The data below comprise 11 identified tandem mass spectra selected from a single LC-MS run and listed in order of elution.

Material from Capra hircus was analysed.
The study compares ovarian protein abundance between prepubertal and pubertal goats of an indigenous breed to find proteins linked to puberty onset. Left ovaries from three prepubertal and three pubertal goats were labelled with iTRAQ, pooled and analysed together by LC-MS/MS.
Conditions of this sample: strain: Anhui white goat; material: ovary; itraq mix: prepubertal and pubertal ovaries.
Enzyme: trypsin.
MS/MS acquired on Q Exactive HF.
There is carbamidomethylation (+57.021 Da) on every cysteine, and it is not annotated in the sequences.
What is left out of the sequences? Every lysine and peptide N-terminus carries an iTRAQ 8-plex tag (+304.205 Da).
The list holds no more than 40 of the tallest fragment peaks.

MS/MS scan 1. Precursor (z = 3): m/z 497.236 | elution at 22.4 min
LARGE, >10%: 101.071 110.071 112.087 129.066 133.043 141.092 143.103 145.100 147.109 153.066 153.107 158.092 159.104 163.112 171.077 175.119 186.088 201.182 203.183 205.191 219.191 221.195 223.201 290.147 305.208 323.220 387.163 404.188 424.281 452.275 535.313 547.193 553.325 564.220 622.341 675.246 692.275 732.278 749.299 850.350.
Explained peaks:
  101.071 immonium Q
  112.087 immonium R-NH3
  133.043 immonium C(cam)
  158.092 y1-NH3+
  175.119 y1+
  186.088 internal GQ
  290.147 y2+
  387.163 y3-NH3+
  404.188 y3+
  424.281 a1+
  452.275 b1+
  535.313 b2-H2O+
  547.193 y4-NH3+
  553.325 b2+
  564.220 y4+
  622.341 b3-H2O+
  675.246 y5-NH3+
  692.275 y5+
  732.278 y6-NH3+
  749.299 y6+
  850.350 y7+
Ranked matches: {"FTSTGQCNDR": "confident"}
Theoretical neutral mass: 1488.6934 Da

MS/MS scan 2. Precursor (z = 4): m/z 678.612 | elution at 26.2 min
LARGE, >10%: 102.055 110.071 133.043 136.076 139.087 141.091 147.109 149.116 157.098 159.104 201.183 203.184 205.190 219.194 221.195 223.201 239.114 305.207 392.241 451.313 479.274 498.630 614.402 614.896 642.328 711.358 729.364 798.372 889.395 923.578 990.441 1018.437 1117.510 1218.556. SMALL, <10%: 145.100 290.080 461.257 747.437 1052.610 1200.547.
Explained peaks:
  102.055 immonium E
  110.071 immonium H
  133.043 immonium C(cam)
  136.076 immonium Y
  239.114 internal TH
  290.080 internal CE
  305.207 whole tag
  392.241 b1+
  451.313 y1+
  461.257 b2-H2O+
  479.274 b2+
  498.630 y8+++
  614.402 y6++
  642.328 b3+
  711.358 b4-H2O+
  729.364 b4+
  747.437 y8++
  889.395 b5+
  990.441 a6+
  1018.437 b6+
  1117.510 b7+
  1200.547 b8-H2O+
  1218.556 b8+
Ranked matches: {"SSYSCEVTHEGSTVKK": "confident"}
Theoretical neutral mass: 2710.4364 Da

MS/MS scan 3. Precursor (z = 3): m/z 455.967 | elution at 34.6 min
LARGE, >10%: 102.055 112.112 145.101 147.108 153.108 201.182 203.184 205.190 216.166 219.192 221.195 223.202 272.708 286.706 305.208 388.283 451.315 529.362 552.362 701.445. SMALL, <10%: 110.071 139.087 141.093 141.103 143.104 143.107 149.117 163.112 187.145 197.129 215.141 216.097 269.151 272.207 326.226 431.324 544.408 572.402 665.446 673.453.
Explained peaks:
  451.315 y1+
  552.362 y2+
  665.446 y3+
  673.453 a4+
  701.445 b4+
Ranked matches: {"SIVPITK": "probable"}
Theoretical neutral mass: 1364.8853 Da

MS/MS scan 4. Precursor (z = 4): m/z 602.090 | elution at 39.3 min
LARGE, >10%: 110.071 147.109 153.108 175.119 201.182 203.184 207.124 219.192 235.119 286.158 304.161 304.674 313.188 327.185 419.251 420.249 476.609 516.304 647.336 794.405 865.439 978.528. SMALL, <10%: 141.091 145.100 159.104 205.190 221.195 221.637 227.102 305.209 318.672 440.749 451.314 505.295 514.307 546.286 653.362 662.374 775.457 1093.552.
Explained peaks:
  110.071 immonium H
  175.119 y1+
  207.124 internal PH-CO
  235.119 internal PH
  304.161 y2+
  305.209 whole tag
  318.672 b3-NH3++
  327.185 b3++
  419.251 b1+
  440.749 b5++
  476.609 b7+++
  514.307 b8+++
  516.304 b2+
  546.286 y4+
  647.336 y5+
  653.362 b3+
  662.374 internal NKD
  775.457 internal LNKD
  794.405 y6+
  865.439 y7+
  978.528 y8+
  1093.552 y9+
Ranked matches: {"NPHLNKDLAFTLEER": "confident"}
Theoretical neutral mass: 2404.3324 Da
Protein: Malic enzyme (ME1, A0A452FQE3)

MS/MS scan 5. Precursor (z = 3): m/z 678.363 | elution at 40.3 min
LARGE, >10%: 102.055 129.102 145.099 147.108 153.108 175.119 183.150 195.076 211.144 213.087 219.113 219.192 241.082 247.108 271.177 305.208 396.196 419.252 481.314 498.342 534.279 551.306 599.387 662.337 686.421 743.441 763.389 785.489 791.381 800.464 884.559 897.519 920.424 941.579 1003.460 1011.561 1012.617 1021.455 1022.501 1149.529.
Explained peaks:
  102.055 immonium E
  175.119 y1+
  183.150 internal PL-CO
  211.144 internal PL
  271.177 y2-NH3+
  419.252 b1+
  481.314 y4-NH3+
  498.342 y4+
  534.279 b2+
  599.387 y5+
  662.337 b3+
  686.421 y6+
  763.389 a4+
  785.489 y7+
  791.381 b4+
  884.559 y8+
  920.424 b5+
  941.579 y9+
  1003.460 b6-H2O+
  1012.617 y10+
  1149.529 b8+
Ranked matches: {"NDQEETAGVVSTPLIR": "confident"}
Theoretical neutral mass: 2032.0744 Da

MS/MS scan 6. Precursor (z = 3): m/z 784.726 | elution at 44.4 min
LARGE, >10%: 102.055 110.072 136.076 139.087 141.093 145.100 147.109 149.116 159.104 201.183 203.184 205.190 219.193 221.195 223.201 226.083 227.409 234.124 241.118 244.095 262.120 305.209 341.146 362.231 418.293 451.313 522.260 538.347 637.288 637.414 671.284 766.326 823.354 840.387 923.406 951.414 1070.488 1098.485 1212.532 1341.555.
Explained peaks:
  102.055 immonium E
  305.209 whole tag
  362.231 b1+
  451.313 y1+
  522.260 b2+
  538.347 y2+
  637.288 b3+
  637.414 y3+
  766.326 b4+
  823.354 b5+
  951.414 b6+
  1070.488 a7+
  1098.485 b7+
  1212.532 b8+
  1341.555 b9+
Ranked matches: {"GCDEGQFNELNFVSK": "confident"}
Theoretical neutral mass: 2351.1677 Da

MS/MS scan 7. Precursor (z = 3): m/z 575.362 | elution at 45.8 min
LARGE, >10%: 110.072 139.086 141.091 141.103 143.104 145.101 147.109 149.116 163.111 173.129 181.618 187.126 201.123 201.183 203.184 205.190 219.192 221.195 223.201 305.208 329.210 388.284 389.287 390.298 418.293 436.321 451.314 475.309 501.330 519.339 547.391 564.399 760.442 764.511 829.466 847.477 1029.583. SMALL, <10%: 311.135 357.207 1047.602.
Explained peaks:
  173.129 internal SI-CO
  201.123 internal SI
  305.208 whole tag
  390.298 a1+
  418.293 b1+
  451.314 y1+
  501.330 b2-H2O+
  519.339 b2+
  564.399 y2+
  760.442 b5+
  764.511 y4+
  829.466 b6-H2O+
  847.477 b6+
  1029.583 b8-H2O+
Ranked matches: {"LTPSGSISLIK": "confident"}
Theoretical neutral mass: 1723.0705 Da

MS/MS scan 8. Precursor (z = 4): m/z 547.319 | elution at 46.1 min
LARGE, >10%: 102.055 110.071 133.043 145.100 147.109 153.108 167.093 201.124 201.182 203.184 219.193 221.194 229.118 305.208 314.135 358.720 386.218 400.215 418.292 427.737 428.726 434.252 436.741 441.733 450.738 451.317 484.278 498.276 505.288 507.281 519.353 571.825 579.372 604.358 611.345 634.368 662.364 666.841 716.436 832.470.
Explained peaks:
  102.055 immonium E
  110.071 immonium H
  314.135 internal PTD
  358.720 y3++
  434.252 b1+
  451.317 y1+
  505.288 b2+
  571.825 y7++
  579.372 y2+
  604.358 b3+
  716.436 y3+
  832.470 b5+
Ranked matches: {"EAVLDIVPTDIHQK": "confident"}
Theoretical neutral mass: 2185.2568 Da

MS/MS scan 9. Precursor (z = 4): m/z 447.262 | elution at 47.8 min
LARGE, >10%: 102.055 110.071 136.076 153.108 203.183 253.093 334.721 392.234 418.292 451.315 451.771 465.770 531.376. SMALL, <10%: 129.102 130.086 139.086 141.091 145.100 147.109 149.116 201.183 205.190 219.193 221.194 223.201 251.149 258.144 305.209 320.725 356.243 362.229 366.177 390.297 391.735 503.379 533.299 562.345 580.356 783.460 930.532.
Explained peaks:
  102.055 immonium E
  110.071 immonium H
  136.076 immonium Y
  251.149 internal LH
  253.093 internal HD
  305.209 whole tag
  334.721 b3++
  366.177 internal LHD
  390.297 a1+
  392.234 b4++
  418.292 b1+
  451.315 y1+
  465.770 b5++
  503.379 a2+
  531.376 b2+
  562.345 y2-H2O+
  580.356 y2+
  783.460 b4+
  930.532 b5+
Ranked matches: {"ILHDFYIEK": "confident"}
Theoretical neutral mass: 1785.0286 Da

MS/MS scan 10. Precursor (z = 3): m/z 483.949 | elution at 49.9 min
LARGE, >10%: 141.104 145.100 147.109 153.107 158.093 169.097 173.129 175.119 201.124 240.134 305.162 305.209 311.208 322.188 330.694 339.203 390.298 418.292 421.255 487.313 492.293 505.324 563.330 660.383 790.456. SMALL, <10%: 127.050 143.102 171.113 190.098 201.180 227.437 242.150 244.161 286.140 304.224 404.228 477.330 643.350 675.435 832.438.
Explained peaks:
  141.104 internal PA-CO
  158.093 y1-NH3+
  169.097 internal PA
  171.113 internal LG
  173.129 internal SL-CO
  175.119 y1+
  201.124 internal SL
  240.134 internal PAA
  242.150 internal AAV
  286.140 internal LGD
  305.162 y2-NH3+
  322.188 y2+
  330.694 y6++
  339.203 internal PAAV
  390.298 a1+
  404.228 y3-NH3+
  418.292 b1+
  421.255 y3+
  477.330 a2+
  487.313 b2-H2O+
  492.293 y4+
  505.324 b2+
  563.330 y5+
  643.350 y6-NH3+
  660.383 y6+
  675.435 b4+
  790.456 b5+
  832.438 y8+
Ranked matches: {"ISLGDPAAVFR": "confident"}
Theoretical neutral mass: 1448.8294 Da
Protein: Collagen alpha-2(VI) chain (COL6A2, A0A8C2NYL9)

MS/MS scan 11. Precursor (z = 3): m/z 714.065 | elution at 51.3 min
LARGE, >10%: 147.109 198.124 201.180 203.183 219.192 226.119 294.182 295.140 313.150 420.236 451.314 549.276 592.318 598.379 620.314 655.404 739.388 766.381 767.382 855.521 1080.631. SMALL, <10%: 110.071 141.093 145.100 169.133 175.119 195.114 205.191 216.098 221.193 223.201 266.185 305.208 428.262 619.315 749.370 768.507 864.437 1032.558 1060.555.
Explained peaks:
  198.124 internal PQ-CO
  216.098 internal QS
  226.119 internal PQ
  294.182 internal PPV
  295.140 internal PQS-H2O
  305.208 whole tag
  313.150 internal PQS
  420.236 b1+
  428.262 y5++
  451.314 y1+
  549.276 b2+
  592.318 a3+
  598.379 y2+
  620.314 b3+
  655.404 y3+
  739.388 a4+
  749.370 b4-H2O+
  767.382 b4+
  855.521 y5+
  864.437 b5+
  1032.558 a7+
  1060.555 b7+
  1080.631 y7+
Ranked matches: {"DEAFPPVPQSLGFK": "confident"}
Theoretical neutral mass: 2139.1826 Da